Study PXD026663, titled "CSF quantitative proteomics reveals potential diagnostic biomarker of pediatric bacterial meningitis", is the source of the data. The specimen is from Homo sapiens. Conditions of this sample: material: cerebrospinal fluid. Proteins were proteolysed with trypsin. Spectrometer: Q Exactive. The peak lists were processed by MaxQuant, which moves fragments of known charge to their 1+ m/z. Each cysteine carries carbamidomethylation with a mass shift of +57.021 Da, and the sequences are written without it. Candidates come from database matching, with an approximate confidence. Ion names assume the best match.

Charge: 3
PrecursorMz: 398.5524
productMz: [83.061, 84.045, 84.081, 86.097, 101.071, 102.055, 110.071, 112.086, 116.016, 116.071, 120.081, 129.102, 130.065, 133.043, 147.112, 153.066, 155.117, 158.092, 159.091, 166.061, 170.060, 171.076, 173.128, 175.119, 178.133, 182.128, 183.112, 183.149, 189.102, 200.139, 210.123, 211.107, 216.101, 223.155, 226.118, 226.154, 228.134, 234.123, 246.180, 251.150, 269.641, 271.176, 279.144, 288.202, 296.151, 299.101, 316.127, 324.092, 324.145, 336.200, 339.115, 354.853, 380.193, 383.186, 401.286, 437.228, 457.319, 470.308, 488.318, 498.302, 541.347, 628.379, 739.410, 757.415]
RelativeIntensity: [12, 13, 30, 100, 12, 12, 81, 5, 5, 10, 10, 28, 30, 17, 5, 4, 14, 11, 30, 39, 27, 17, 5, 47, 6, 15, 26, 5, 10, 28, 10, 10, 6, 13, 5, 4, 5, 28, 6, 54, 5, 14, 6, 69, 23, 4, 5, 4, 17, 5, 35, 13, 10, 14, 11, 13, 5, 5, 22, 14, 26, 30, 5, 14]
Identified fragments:
175.119: y1+
288.202: y2+
401.286: y3+
488.318: y4+
628.379: y6+
757.415: y7+
251.150: b2+
437.228: b3+
158.092: y1-NH3+
271.176: y2-NH3+
470.308: y4-H2O+
541.347: y5-H2O+
739.410: y7-H2O+
223.155: a2+
296.151: HW-CO internal
316.127: WE internal
324.145: HW internal
84.045: immonium E-H2O
86.097: immonium L/I
102.055: immonium E
110.071: immonium H
112.086: immonium R-NH3
159.091: immonium W
Peptide: IHWES(-18.01)ASLLR (low) or IHWESAS(-18.01)LLR (very low) or IHWE(-18.01)SASLLR (very low)
These differ only in where the modification sits.
Protein: Complement C3 (C3, P01024)
Position in protein: 1311-1320
Observed mass: 1192.635 Da